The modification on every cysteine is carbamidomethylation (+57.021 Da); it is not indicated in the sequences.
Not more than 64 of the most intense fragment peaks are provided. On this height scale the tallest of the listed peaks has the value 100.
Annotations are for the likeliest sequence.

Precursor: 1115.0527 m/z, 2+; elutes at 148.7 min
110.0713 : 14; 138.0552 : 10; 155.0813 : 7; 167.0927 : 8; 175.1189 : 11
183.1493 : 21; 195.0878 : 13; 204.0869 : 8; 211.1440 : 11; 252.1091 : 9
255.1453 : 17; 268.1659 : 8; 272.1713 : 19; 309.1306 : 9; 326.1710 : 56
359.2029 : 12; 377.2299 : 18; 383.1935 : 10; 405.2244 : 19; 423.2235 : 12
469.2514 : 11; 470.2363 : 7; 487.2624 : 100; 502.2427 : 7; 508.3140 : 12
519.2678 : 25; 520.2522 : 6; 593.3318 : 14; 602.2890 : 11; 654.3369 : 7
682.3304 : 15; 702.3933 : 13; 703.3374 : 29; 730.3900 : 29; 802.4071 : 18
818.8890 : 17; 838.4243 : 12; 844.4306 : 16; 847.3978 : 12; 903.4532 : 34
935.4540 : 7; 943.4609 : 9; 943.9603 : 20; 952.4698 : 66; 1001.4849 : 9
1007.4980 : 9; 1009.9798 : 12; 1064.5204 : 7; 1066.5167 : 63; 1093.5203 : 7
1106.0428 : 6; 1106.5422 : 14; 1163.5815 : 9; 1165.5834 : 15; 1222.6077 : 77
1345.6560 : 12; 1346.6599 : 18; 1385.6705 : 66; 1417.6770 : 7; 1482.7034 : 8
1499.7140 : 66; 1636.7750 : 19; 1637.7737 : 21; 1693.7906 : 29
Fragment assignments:
175.1189  y(1)
272.1713  y(2)
359.2029  y(3)
487.2624  y(4)
602.2890  y(5)
703.3374  y(6)
802.4071  y(7)
903.4532  y(8)
1066.5167  y(9)
1165.5834  y(10)
1222.6077  y(11)
1385.6705  y(12)
1499.7140  y(13)
1636.7750  y(14)
818.8890  y(14)(2+)
1693.7906  y(15)
847.3978  y(15)(2+)
952.4698  y(17)(2+)
1009.9798  y(18)(2+)
211.1440  b(2)
326.1710  b(3)
423.2235  b(4)
593.3318  b(6)
730.3900  b(7)
844.4306  b(8)
1007.4980  b(9)
1064.5204  b(10)
1163.5815  b(11)
255.1453  y(2)-17
469.2514  y(4)-18
470.2363  y(4)-17
943.4609  y(17)-18(2+)
943.9603  y(17)-17(2+)
183.1493  a(2)
702.3933  a(7)
1106.0428  precursor-18(2+)
1106.5422  precursor-17(2+)
167.0927  GH-28 internal
195.0878  GH internal
252.1091  HN internal
268.1659  PLG internal
309.1306  GHN internal
383.1935  DPLG internal
405.2244  PLGH internal
519.2678  PLGHN internal
682.3304  PLGHNY internal
110.0713  H immonium
1637.7737  y(14) M+1
Putative peptide: PLDPLGHNYGVYTVTDQSPR
Confidence in the match: 0.99
Elemental formula: C99H149N27O32
Theoretical neutral mass: 2228.0862 Da
Mass error: +2.1 ppm
Intensity explained: 88%
Cleavages seen: 18 of 19
Protein: Cartilage intermediate layer protein 2 (CILP2, Q8IUL8)
Position in protein: 1051-1070
Protein's organism: Homo sapiens
Observed mass: 2228.091 Da
Specificity: one end was not made by the enzyme

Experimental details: organism=Homo sapiens. Conditions of this sample: material: intervertebral disc; extract: 4M guanidine hydrochloride extract, tryptic peptides; fraction: high pH reversed-phase fraction 2. Digest: trypsin. These are HCD spectra acquired on Orbitrap Fusion Lumos.